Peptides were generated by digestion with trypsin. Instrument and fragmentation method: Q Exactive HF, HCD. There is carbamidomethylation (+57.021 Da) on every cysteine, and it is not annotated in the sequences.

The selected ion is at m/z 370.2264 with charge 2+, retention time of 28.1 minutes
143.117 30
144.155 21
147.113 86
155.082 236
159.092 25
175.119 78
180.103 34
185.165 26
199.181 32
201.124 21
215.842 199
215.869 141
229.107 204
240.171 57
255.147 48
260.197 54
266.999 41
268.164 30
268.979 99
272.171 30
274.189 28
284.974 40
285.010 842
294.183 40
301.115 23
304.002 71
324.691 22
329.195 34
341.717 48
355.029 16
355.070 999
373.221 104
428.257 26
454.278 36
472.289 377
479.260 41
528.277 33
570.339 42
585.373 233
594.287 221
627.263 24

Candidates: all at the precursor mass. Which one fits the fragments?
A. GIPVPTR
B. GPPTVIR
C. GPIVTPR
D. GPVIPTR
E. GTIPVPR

The answer is C. Per candidate, the matched b and y ions number 5 for A, 4 for B, 8 for C, 5 for D and 3 for E.

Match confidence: firm, 99%
Peak assignments: 472.289 y4 | 155.082 b2 | 585.373 y5 | 373.221 y3 | 175.119 y1 | 240.171 a3 | 255.147 y2-NH3 | 341.717 y6^2 | 454.278 y4-H2O | 268.164 b3 | 272.171 y2